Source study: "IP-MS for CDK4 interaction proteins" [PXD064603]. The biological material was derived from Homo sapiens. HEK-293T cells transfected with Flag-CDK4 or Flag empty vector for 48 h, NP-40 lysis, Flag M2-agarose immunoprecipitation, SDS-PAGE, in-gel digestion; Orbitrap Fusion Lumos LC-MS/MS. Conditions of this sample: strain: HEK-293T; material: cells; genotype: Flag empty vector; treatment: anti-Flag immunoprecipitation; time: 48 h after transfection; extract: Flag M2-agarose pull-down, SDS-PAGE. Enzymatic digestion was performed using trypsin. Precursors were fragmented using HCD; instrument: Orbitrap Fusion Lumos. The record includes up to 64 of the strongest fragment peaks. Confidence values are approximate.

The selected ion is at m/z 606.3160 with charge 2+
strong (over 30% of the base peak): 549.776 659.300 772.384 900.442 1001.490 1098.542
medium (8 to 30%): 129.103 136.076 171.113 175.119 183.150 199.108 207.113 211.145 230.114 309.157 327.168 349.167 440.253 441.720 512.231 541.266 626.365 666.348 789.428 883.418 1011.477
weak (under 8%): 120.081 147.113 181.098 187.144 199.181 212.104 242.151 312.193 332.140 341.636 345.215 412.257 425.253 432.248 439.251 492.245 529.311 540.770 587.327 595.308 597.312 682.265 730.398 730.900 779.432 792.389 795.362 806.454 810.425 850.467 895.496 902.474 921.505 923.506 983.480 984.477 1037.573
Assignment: IPTQLFYC[+71.0371]R [high, 90%]
Theoretical neutral mass: 1210.6169 Da
Explained intensity: 77%
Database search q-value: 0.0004
Source protein: Volume-regulated anion channel subunit LRRC8A (LRRC8A, Q8IWT6)
Protein positions: 677-685
Organism: Homo sapiens
Precursor neutral mass: 1210.617 Da
Order not shown by the fragments: none
Peak annotations:
y1+: 175.12
y2+: 349.17
y3+: 512.23
y4+: 659.30
y5+: 772.38
y6+: 900.44
y7+: 1001.49
y8+: 1098.54
y8++: 549.78
b2+: 211.15
b3+: 312.19
b4+: 440.25
y2-NH3+: 332.14
y6-NH3+: 883.42
y7-H2O+: 983.48
y7-H2O++: 492.25
y8-H2O++: 540.77
y8-NH3++: 541.27
a2+: 183.15
a4+: 412.26
parent-H2O++: 597.31
int PT-CO: 171.11
int PT-H2O: 181.10
int PT: 199.11
int TQ-H2O: 212.10
int TQ: 230.11
int QL: 242.15
int PTQ-H2O: 309.16
int PTQ: 327.17
imm F: 120.08
imm Y: 136.08
y7-H2O+ M+1: 984.48